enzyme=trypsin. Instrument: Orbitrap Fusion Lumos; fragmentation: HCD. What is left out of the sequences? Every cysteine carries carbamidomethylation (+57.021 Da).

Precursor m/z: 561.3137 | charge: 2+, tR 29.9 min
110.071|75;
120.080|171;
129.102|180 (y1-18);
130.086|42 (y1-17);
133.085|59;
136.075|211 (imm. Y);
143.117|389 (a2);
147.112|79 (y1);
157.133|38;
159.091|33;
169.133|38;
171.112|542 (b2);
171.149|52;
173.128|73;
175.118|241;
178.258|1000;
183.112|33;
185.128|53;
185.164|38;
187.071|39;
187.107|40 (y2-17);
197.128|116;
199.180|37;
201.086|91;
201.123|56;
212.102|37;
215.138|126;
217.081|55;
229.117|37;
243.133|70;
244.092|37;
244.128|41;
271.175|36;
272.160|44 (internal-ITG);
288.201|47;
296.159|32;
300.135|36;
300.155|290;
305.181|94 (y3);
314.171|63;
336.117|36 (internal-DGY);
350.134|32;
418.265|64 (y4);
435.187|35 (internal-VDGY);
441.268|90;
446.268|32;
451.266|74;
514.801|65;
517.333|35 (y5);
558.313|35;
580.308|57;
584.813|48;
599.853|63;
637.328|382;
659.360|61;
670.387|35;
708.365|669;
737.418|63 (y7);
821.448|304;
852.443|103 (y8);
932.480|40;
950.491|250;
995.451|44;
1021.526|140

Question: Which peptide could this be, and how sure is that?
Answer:
1) VAVDGYVITGK: 99%